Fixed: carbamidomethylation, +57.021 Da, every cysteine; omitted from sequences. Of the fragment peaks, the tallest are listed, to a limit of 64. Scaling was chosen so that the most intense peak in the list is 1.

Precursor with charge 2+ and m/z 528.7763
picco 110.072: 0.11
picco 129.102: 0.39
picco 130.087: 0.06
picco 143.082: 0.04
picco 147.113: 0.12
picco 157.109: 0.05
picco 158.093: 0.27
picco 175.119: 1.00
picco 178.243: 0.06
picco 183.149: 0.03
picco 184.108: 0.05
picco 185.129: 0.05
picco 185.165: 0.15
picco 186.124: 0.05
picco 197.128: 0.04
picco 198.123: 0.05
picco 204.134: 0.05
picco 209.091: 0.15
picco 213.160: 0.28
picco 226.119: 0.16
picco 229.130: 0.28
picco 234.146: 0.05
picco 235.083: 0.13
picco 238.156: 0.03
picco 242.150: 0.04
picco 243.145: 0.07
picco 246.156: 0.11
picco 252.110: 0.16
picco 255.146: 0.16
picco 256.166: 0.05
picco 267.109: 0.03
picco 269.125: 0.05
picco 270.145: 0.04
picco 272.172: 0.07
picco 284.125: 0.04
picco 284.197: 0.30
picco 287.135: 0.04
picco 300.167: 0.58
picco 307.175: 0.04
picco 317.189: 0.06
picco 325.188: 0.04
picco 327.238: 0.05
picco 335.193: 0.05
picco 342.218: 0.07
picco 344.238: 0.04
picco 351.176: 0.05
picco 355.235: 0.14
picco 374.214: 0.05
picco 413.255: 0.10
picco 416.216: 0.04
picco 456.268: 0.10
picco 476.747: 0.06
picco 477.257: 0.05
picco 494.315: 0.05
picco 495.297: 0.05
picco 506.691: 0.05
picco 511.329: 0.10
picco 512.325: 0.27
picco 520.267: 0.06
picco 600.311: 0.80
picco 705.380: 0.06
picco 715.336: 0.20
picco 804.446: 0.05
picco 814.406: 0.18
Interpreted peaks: {"y1 +R": 175.119, "y2 +A": 246.156, "y3 +Q": 374.214, "y5 +PE": 600.311, "y6 +D": 715.336, "y7 +V": 814.406, "b2 +NK": 243.145, "b3 +V": 342.218, "y1-18": 157.109, "y1-17": 158.093, "y2-17": 229.130, "b2-17": 226.119, "b3-17": 325.188, "prec-17^2": 520.267}
Suggested sequence: NKVDPEQAR [99%]
Mods: none
Calculated mass: 1055.5360 Da
Cleavages seen: 6 of 8
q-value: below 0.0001
Neutral mass: 1055.538 Da

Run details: Sample species: Moorella thermoacetica ATCC 39073. Proteins extracted with 1% SDS and 8 M urea, sonicated, trypsin digested, C18 spin column cleanup; EASY-nano-LC 1200 coupled to Orbitrap Fusion Lumos, DDA, label-free. Recorded for this sample: strain: ATCC 39073. Digestion was done with trypsin. Run on Orbitrap Fusion Lumos, fragmented with HCD.